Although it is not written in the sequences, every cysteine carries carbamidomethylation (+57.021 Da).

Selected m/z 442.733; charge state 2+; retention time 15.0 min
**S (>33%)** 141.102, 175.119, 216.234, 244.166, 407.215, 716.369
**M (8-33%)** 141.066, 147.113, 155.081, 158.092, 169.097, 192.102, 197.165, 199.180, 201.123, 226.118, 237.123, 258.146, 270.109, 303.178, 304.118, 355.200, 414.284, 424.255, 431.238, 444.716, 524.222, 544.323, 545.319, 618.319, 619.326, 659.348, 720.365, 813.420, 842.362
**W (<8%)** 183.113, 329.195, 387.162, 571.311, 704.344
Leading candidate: APGDLQGAR
Confidence: 99%
Modified residues: none
Share of listed intensity explained: 51%
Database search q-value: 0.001
Protein: Secretogranin-1 (CHGB, P23389)
Neutral mass: 883.451 Da
Cleavage: one end was not made by the enzyme
Marked peaks:
141.10 a2
155.08 PG internal
158.09 y1-NH3
169.10 b2
175.12 y1
226.12 b3
270.11 PGD internal
303.18 y3
407.22 y8^2+
431.24 y4
544.32 y5
659.35 y6
716.37 y7
813.42 y8

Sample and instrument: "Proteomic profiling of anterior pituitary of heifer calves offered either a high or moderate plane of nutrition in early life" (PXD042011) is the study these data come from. The specimen is from Bos taurus. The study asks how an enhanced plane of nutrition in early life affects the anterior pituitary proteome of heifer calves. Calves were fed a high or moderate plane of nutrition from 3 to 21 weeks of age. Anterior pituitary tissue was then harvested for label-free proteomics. Experimental condition: material: anterior pituitary; time: 21 weeks of age. enzyme=trypsin. Peptides were fragmented with HCD and the spectra were recorded on Q Exactive HF.